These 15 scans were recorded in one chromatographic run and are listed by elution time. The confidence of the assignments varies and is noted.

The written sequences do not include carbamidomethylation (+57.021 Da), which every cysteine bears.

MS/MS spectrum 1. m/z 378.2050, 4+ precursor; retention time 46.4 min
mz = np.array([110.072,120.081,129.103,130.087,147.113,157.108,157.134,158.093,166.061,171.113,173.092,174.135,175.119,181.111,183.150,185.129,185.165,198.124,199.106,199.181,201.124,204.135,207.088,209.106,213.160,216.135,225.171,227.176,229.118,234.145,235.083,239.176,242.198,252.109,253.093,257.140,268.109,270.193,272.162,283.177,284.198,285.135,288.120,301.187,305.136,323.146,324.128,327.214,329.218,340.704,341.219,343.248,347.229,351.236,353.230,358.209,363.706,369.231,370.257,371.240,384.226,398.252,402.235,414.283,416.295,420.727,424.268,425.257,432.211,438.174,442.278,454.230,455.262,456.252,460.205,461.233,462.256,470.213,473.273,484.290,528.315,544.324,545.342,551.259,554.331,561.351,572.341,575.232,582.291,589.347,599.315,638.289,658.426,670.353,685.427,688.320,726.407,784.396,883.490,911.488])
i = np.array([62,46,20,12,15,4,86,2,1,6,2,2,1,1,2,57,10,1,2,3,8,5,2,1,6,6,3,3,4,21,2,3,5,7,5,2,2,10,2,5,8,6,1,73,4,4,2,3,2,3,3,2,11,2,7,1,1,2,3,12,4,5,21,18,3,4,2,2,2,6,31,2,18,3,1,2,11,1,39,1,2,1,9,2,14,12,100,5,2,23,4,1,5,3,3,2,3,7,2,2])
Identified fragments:
mz,ion
147.113,y1
234.145,y2
347.229,y3
462.256,y4
599.315,y5
670.353,y6
784.396,y7
461.233,y8++
270.193,b2
371.240,b3
442.278,b4
589.347,b5
726.407,b6
363.706,b6++
420.727,b7++
911.488,b8
582.291,b10++
129.103,y1-H2O
130.087,y1-NH3
216.135,y2-H2O
329.218,y3-H2O
353.230,b3-H2O
424.268,b4-H2O
242.198,a2
343.248,a3
414.283,a4
561.351,a5
883.490,a8
323.146,int HNA
438.174,int NAHD
460.205,int HNAH
470.213,int AFHN
110.072,H immonium
120.081,F immonium
ID: RITAFHNAHDLSK
ID confidence: confident, 99%
Measured neutral mass: 1508.791 Da

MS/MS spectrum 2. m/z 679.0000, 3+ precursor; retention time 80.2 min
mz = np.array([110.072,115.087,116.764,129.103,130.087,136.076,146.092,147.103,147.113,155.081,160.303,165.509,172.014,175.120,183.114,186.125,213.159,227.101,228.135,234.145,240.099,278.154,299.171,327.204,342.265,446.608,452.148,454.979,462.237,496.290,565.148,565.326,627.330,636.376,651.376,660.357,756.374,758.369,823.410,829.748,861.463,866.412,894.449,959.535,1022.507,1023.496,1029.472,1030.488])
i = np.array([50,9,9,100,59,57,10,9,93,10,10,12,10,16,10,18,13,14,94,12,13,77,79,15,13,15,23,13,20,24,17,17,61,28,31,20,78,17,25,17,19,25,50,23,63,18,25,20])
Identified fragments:
mz,ion
147.113,y1
278.154,y2
660.357,y5
823.410,y6
894.449,y7
1023.496,y8
496.290,b4
627.330,b5
756.374,b6
129.103,y1-H2O
130.087,y1-NH3
175.120,b3-H2O++
227.101,int PE
136.076,Y immonium
ID: RPLEMEQQQ[+0.9840]AYRPEMK
ID confidence: unlikely, 35%
Could also be: RPLEMEQQQAYRPEMK via the M+1 peak - unlikely, 35%; RPLEMEQQ[+0.9840]QAYRPEMK - unlikely, 20%; RPLEMEQ[+0.9840]QQAYRPEMK - unlikely, 10%
Measured neutral mass: 2033.978 Da

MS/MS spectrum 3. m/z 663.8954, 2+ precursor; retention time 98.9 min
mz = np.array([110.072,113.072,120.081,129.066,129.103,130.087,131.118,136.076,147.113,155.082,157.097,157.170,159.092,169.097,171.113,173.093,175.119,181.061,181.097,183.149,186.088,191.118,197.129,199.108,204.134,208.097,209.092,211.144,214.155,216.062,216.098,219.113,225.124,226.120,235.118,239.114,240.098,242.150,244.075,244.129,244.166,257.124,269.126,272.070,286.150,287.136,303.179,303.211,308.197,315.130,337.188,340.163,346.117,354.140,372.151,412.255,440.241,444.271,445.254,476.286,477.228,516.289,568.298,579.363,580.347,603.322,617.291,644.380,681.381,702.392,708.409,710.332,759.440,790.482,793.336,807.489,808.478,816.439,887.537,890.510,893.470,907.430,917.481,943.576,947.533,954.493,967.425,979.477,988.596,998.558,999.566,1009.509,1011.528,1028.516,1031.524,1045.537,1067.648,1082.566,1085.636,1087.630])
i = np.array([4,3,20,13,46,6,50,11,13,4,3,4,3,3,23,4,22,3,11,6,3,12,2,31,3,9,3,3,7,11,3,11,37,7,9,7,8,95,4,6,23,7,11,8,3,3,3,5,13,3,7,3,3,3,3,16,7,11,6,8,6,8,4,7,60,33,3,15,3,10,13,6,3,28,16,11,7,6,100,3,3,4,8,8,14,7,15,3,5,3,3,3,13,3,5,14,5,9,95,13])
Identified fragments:
mz,ion
147.113,y1
244.166,y2
412.255,y4
580.347,y6
790.482,y8
887.537,y9
444.271,y9++
1085.636,y11
242.150,b2
129.103,y1-H2O
130.087,y1-NH3
225.124,b2-NH3
214.155,a2
308.197,int PPI
337.188,int PAPA
476.286,int PPIPA
ID: LQPTPPIPAPAPK
ID confidence: confident, 99%
Measured neutral mass: 1325.776 Da

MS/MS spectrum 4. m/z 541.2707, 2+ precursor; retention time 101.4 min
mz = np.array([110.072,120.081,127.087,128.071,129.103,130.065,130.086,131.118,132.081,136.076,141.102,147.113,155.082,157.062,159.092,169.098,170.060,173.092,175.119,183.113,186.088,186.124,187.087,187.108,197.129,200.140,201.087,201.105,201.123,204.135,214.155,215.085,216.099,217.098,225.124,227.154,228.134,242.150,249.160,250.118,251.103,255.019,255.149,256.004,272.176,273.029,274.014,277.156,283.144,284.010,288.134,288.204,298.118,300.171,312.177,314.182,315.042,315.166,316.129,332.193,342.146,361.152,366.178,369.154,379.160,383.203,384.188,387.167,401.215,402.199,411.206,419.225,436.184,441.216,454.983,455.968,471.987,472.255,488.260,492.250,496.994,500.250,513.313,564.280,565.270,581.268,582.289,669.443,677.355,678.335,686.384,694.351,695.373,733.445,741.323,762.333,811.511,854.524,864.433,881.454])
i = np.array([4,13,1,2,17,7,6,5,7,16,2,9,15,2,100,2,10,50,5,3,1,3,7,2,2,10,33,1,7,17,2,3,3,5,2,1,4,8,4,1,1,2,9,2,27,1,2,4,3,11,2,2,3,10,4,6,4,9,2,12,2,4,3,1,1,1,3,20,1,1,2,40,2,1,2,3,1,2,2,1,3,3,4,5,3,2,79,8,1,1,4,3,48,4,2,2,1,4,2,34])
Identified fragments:
mz,ion
147.113,y1
204.135,y2
332.193,y3
419.225,y4
582.289,y5
695.373,y6
881.454,y7
201.087,b2
387.167,b3
500.250,b4
129.103,y1-H2O
130.086,y1-NH3
186.124,y2-H2O
187.108,y2-NH3
314.182,y3-H2O
315.166,y3-NH3
401.215,y4-H2O
402.199,y4-NH3
564.280,y5-H2O
864.433,y7-NH3
369.154,b3-H2O
173.092,a2
472.255,a4
186.088,int QG
216.099,int SQ
249.160,int LY-CO
251.103,int YS
272.176,int WL-CO
277.156,int LY
288.134,int EW-CO
298.118,int EW-H2O
300.171,int WL
316.129,int EW
361.152,int YSQ-H2O
379.160,int YSQ
436.184,int YSQG
492.250,int LYSQ
136.076,Y immonium
159.092,W immonium
ID: AEWLYSQGK
ID confidence: confident, 99%
Measured neutral mass: 1080.527 Da

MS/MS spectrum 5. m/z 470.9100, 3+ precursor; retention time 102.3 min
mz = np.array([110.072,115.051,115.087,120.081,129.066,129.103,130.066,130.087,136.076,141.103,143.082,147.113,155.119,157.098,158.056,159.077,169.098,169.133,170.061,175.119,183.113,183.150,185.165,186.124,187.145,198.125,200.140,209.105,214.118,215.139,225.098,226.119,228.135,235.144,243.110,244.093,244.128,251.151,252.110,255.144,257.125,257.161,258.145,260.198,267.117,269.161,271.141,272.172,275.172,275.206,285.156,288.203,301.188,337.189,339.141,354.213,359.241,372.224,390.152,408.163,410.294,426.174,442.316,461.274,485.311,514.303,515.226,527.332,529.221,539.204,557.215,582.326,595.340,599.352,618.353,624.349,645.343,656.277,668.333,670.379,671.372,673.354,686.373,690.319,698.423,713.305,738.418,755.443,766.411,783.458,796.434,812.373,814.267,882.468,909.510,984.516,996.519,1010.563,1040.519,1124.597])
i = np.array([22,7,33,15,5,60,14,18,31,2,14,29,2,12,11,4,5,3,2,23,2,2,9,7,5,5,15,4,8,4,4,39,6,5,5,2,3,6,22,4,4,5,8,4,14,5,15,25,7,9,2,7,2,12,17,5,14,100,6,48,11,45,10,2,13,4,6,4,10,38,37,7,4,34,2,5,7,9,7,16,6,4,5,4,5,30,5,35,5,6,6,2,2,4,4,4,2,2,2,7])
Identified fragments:
mz,ion
147.113,y1
275.172,y2
372.224,y3
485.311,y4
599.352,y5
698.423,y6
755.443,y7
115.051,b1
252.110,b2
339.141,b3
426.174,b4
557.215,b5
656.277,b6
713.305,b7
812.373,b8
129.103,y1-H2O
130.087,y1-NH3
257.161,y2-H2O
258.145,y2-NH3
354.213,y3-H2O
582.326,y5-NH3
738.418,y7-NH3
408.163,b4-H2O
539.204,b5-H2O
529.221,a5
157.098,int VG
186.124,int VN-CO
198.125,int PQ-CO
200.140,int NL-CO
214.118,int VN
225.098,int HS
226.119,int PQ
228.135,int NL
271.141,int GVN
110.072,H immonium
ID: [+43.0058]-AHSSMVGVNLPQK
ID confidence: confident, 99%
Measured neutral mass: 1409.708 Da

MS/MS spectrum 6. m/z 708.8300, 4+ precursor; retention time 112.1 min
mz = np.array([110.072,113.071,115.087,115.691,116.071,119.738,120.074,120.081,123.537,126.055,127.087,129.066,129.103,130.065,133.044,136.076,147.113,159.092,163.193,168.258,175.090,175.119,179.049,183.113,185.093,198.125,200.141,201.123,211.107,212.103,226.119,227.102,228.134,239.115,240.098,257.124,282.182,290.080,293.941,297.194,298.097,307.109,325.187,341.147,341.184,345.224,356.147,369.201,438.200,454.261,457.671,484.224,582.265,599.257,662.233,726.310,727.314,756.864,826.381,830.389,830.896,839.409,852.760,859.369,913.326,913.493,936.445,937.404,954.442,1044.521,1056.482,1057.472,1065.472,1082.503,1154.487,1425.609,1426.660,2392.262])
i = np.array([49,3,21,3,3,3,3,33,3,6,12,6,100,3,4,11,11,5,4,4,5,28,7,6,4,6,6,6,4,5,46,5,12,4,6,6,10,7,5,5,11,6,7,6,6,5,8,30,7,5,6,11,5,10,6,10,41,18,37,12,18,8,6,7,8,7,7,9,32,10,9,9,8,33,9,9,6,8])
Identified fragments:
mz,ion
175.119,y1
369.201,y3
484.224,y4
599.257,y5
727.314,y6
826.381,y7
954.442,y8
1082.503,y9
839.409,y15++
298.097,b2
913.326,b7
1425.609,b12
937.404,y8-NH3
1065.472,y9-NH3
830.896,y15-NH3++
325.187,int PQV
110.072,H immonium
133.044,C(cam) immonium
136.076,Y immonium
ID: HCAYEHDIQALSPQVQQVQDDGHR via the M+1 peak
ID confidence: probable, 90%
Measured neutral mass: 2831.291 Da (M+1 peak)

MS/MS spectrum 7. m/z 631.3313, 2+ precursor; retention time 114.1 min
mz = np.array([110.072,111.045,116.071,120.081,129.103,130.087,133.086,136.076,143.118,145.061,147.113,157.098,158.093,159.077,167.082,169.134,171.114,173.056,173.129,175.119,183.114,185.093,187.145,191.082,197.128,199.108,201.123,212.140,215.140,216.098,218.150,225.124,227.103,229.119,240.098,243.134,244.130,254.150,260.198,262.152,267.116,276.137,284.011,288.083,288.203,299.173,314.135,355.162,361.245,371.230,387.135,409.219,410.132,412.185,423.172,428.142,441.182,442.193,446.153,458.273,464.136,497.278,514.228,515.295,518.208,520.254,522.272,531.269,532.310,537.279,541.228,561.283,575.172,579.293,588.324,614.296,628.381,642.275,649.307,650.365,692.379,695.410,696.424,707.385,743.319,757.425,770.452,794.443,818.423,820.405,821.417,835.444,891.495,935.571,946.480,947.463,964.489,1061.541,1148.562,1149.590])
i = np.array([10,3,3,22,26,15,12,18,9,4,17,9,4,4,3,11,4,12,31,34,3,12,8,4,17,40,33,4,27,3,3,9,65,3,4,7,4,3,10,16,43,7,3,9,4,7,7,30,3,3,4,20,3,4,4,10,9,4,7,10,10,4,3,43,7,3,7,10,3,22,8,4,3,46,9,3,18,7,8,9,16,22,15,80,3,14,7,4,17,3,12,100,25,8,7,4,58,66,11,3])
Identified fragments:
mz,ion
175.119,y1
262.152,y2
409.219,y3
537.279,y4
650.365,y5
707.385,y6
835.444,y7
964.489,y8
1061.541,y9
531.269,y9++
1148.562,y10
201.123,b2
158.093,y1-NH3
520.254,y4-NH3
818.423,y7-NH3
946.480,y8-H2O
947.463,y8-NH3
522.272,y9-H2O++
183.114,b2-H2O
173.129,a2
299.173,int QGL
314.135,int SPE
355.162,int PEQ
412.185,int PEQG
442.193,int SPEQ
120.081,F immonium
ID: ISPEQGLQFSR
ID confidence: confident, 99%
Measured neutral mass: 1260.648 Da

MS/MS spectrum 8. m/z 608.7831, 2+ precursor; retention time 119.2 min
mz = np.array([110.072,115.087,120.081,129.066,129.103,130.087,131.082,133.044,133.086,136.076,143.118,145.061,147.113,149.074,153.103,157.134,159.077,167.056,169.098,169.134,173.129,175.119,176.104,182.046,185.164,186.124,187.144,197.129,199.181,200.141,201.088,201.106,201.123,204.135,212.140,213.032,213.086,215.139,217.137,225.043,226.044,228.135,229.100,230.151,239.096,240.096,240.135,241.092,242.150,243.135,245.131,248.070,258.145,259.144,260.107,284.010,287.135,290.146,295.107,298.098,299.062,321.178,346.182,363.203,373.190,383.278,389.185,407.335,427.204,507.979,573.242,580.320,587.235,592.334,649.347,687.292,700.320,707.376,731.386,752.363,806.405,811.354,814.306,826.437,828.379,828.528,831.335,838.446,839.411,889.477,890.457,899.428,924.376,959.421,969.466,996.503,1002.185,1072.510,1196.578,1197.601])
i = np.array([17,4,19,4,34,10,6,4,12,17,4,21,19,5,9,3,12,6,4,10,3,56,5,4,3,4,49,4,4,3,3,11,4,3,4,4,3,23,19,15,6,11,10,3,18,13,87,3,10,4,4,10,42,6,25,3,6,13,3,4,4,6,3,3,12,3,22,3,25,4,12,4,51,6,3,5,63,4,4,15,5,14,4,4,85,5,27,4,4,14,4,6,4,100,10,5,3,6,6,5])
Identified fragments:
mz,ion
175.119,y1
290.146,y2
427.204,y3
587.235,y4
700.320,y5
828.379,y6
959.421,y7
1072.510,y8
145.061,b1
258.145,b2
389.185,b3
811.354,y6-NH3
240.135,b2-H2O
230.151,a2
217.137,int IM-CO
242.150,int QL
245.131,int IM
260.107,int MQ
298.098,int CH
373.190,int IMQ
110.072,H immonium
133.044,C(cam) immonium
ID: [+43.0058]-TIMQLCHDR
ID confidence: confident, 99%
Measured neutral mass: 1215.552 Da
Likely co-fragmented peptide: RDWDNSGPFCGTISSK [z=3] - y1 147.113, y3 321.178, b4 573.242, y6 592.334, y7 752.363, b7 831.335, y8 899.428

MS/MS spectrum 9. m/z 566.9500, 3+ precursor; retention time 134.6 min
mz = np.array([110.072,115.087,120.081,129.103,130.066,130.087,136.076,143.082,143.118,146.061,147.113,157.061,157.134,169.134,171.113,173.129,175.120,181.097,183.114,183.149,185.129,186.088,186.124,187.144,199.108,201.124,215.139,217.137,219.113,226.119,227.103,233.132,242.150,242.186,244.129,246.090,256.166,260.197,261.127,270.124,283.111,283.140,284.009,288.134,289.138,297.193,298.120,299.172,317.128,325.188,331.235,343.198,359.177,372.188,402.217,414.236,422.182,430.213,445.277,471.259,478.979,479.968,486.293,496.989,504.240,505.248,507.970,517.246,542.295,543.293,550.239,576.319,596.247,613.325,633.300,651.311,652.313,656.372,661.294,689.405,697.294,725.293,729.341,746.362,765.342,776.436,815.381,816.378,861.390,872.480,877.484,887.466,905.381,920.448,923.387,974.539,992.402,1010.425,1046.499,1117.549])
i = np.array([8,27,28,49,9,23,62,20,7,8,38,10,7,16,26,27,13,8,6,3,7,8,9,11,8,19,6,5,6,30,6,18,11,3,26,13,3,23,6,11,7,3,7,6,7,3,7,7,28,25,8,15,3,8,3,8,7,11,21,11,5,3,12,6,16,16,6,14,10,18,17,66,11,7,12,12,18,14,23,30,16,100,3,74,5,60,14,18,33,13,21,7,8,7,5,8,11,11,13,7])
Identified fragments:
mz,ion
147.113,y1
260.197,y2
331.235,y3
445.277,y4
576.319,y5
689.405,y6
776.436,y7
877.484,y8
974.539,y9
596.247,b4
725.293,b5
923.387,b7
1010.425,b8
129.103,y1-H2O
130.087,y1-NH3
242.186,y2-H2O
543.293,y10-H2O++
661.294,b5-CH4SO
905.381,b7-H2O
283.111,a2
697.294,a5
299.172,int NAI
317.128,int MNA
359.177,int IMN
430.213,int IMNA
136.076,Y immonium
ID: M[+15.9949]YREEPTSIMNAIK
ID confidence: probable, 90%
Measured neutral mass: 1697.828 Da

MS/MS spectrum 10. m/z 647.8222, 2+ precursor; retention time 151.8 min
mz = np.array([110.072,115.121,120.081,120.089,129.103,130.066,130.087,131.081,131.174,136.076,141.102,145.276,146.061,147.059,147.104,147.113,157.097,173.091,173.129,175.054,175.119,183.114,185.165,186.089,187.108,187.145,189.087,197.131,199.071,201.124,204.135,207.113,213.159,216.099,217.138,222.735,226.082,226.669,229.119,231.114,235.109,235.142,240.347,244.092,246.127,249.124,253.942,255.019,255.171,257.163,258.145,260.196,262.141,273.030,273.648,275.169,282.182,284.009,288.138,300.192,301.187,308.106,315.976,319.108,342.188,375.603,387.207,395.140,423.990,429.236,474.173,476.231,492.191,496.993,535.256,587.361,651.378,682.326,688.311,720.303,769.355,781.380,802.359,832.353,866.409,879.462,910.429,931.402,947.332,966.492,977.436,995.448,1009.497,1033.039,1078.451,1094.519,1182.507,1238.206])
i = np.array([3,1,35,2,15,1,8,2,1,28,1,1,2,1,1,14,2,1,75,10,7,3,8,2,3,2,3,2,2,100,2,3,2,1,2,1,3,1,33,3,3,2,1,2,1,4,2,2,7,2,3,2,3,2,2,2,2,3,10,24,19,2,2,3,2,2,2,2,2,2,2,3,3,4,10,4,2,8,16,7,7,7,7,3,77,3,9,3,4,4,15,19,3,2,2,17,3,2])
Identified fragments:
mz,ion
147.113,y1
262.141,y2
535.256,y4
682.326,y5
769.355,y6
866.409,y7
995.448,y8
1094.519,y9
201.124,b2
300.192,b3
429.236,b4
129.103,y1-H2O
130.087,y1-NH3
977.436,y8-H2O
183.114,b2-H2O
282.182,b3-H2O
173.129,a2
185.165,int LV-CO
207.113,int SF-CO
213.159,int LV
229.119,int VE
235.109,int SF
308.106,int FC
395.140,int SFC
492.191,int PSFC
720.303,int PSFCLD
120.081,F immonium
ID: SLVEPSFCLDK
ID confidence: confident, 99%
Measured neutral mass: 1293.630 Da

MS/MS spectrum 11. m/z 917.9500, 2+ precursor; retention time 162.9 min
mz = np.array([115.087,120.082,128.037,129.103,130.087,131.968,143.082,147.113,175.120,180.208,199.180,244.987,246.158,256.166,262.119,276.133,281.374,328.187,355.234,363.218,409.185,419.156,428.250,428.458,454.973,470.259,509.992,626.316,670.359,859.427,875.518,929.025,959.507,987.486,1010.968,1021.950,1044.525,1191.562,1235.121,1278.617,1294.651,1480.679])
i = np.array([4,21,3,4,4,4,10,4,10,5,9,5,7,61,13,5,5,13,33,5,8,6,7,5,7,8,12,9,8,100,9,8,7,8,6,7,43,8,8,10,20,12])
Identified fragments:
mz,ion
175.120,y1
246.158,y2
859.427,y8
987.486,y9
1044.525,y10
1191.562,y11
1278.617,y12
1480.679,y14
143.082,b1
256.166,b2
355.234,b3
470.259,b4
626.316,b6-H2O
115.087,a1
328.187,int LVD
120.082,F immonium
ID: [+43.0058]-VLVDSSFGQPTTQGEAR
ID confidence: confident, 99%
Measured neutral mass: 1833.885 Da

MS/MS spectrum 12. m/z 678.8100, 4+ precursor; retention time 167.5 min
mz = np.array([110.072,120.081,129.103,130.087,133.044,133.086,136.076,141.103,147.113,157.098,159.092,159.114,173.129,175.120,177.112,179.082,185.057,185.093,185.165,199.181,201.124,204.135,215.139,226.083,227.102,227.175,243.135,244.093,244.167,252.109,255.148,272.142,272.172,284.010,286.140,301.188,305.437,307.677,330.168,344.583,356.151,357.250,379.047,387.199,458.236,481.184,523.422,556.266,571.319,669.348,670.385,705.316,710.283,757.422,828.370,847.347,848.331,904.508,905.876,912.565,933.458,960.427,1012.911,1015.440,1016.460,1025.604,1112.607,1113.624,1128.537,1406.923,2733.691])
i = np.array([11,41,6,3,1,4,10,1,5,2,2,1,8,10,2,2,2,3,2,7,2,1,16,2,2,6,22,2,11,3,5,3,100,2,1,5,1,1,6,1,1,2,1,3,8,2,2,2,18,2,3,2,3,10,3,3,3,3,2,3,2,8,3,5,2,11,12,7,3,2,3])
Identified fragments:
mz,ion
175.120,y1
272.172,y2
387.199,y3
458.236,y4
571.319,y5
670.385,y6
757.422,y7
252.109,b2
481.184,b4
710.283,b6
847.347,b7
960.427,b8
255.148,y2-NH3
1012.911,b17-NH3++
226.083,int NE-H2O
244.093,int NE
110.072,H immonium
120.081,F immonium
159.092,W immonium
ID: HNNDTQHIWESDSNEFSVIADPR via the M+1 peak
ID confidence: probable, 90%
Measured neutral mass: 2711.211 Da (M+1 peak)

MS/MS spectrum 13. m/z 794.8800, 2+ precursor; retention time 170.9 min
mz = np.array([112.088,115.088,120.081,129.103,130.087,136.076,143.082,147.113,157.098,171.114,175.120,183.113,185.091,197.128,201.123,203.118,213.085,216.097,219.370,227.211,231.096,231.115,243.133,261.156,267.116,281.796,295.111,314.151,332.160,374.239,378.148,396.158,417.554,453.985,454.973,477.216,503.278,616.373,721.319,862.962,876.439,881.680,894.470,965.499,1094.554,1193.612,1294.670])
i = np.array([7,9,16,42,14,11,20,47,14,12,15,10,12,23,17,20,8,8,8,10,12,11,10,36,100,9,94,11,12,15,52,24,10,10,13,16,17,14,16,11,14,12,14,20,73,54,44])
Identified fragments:
mz,ion
147.113,y1
261.156,y2
374.239,y3
503.278,y4
616.373,y5
894.470,y7
965.499,y8
1094.554,y9
1193.612,y10
1294.670,y11
295.111,b2
396.158,b3
129.103,y1-H2O
130.087,y1-NH3
876.439,y7-H2O
231.115,b2-CH4SO
332.160,b3-CH4SO
378.148,b3-H2O
477.216,b4-H2O
267.116,a2
183.113,int TV-H2O
201.123,int TV
243.133,int IE
120.081,F immonium
136.076,Y immonium
ID: M[+15.9949]FTVEAYDIELNK
ID confidence: confident, 99%
Measured neutral mass: 1587.745 Da

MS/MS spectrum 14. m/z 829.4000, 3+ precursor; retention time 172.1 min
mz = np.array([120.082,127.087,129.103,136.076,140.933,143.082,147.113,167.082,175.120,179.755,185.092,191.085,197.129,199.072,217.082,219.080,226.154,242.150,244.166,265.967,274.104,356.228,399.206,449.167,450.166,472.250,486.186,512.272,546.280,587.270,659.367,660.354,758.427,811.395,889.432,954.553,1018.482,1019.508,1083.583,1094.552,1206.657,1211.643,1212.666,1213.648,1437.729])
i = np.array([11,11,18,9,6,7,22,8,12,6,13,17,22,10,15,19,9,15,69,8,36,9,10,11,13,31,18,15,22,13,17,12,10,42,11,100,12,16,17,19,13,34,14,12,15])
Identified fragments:
mz,ion
175.120,y1
399.206,y3
546.280,y4
659.367,y5
758.427,y6
954.553,y8
1083.583,y9
1211.643,y10
486.186,b5
185.092,a2
274.104,int SEG
120.082,F immonium
ID: [-17.0265]-QTSEGANSTTDSIQEPVVLFHSR
ID confidence: probable, 90%
Measured neutral mass: 2485.178 Da

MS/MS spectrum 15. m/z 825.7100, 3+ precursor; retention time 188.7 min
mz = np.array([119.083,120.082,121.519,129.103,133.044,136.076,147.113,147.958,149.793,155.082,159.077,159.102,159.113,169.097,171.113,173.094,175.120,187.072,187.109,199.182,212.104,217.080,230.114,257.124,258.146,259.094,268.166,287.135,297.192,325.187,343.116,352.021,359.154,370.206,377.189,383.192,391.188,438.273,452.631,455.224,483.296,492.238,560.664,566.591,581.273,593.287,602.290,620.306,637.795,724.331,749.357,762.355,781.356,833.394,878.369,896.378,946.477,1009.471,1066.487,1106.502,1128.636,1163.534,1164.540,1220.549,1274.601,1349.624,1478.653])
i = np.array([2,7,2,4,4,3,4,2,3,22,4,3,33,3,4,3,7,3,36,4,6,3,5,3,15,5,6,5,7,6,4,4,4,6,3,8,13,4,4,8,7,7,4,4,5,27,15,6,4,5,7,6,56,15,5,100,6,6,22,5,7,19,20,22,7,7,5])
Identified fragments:
mz,ion
175.120,y1
391.188,y3
492.238,y4
593.287,y5
724.331,y6
781.356,y7
896.378,y8
1009.471,y9
1066.487,y10
1163.534,y11
1220.549,y12
1349.624,y13
1478.653,y14
187.109,b2
258.146,b3
620.306,b6
287.135,y2-NH3
878.369,y8-H2O
169.097,b2-H2O
455.224,b5-H2O
602.290,b6-H2O
749.357,b7-H2O
159.113,a2
155.082,int GP
159.077,int AS
171.113,int VA
187.072,int EG
212.104,int GPG
230.114,int TQ
259.094,int EE
268.166,int PGI
325.187,int GPGI
383.192,int PGID
120.082,F immonium
1164.540,y11 isotope
ID: SVASQFFTQEEGPGIDGMTTSER via the M+1 peak
ID confidence: probable, 85%
Measured neutral mass: 2474.108 Da (M+1 peak)

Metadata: Sample species: Homo sapiens. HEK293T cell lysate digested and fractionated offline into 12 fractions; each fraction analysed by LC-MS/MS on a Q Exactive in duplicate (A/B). Experimental condition: strain: HEK293T; material: cells; method: Q Exactive, data-dependent MS/MS. The protein sample was treated with trypsin for digestion. Fragmentation: HCD.